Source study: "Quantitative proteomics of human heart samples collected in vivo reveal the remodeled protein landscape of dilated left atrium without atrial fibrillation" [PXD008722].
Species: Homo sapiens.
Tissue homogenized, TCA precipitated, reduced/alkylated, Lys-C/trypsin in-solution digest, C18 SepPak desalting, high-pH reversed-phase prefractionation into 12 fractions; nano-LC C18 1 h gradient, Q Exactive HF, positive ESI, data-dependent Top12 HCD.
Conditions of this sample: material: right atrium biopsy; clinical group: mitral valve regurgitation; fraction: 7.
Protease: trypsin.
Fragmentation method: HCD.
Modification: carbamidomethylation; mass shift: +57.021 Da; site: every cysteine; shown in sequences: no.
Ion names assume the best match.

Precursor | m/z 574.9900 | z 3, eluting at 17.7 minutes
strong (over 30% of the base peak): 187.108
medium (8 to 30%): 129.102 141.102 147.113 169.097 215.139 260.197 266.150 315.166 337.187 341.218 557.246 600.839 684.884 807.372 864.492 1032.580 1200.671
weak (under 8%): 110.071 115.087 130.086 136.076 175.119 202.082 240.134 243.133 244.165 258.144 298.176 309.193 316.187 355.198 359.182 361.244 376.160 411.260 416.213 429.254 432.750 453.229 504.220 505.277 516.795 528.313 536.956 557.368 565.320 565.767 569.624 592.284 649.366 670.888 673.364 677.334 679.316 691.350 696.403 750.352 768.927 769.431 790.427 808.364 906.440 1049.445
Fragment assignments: 187.108 y2 +PA | 355.198 y4 +PA | 258.144 b2 +KE | 528.313 b5 +AAK | 696.403 b7 +PA | 864.492 b9 +PA | 432.750 b9(2+) | 1032.580 b11 +PA | 516.795 b11(2+) | 565.320 b12(2+) +P | 1200.671 b13 +A | 600.839 b13(2+) | 649.366 b14(2+) +P | 684.884 b15(2+) +A | 768.927 b17(2+) +PA | 169.097 y2-H2O | 337.187 y4-H2O | 240.134 b2-H2O | 266.150 int PAP | 505.277 int PAPAPA | 769.431 b17(2+) M+1
Hits:
1. KEAAKPAPAPAPAPAPAPA | confident, 99%
Formula: C79H127N21O22
Calculated monoisotopic mass: 1721.9465 Da
Bond coverage: 10 of 18
Protein match: Myosin light chain 4 (MYL4, P12829)
Residues: 10-28
Species: Homo sapiens
Neutral mass: 1721.948 Da
Cleavage: one end was not made by the enzyme
Order taken from the database: K1-E2, A3-K5, P6-A7, P8-A9, P10-A11, P16-A17, P18-A19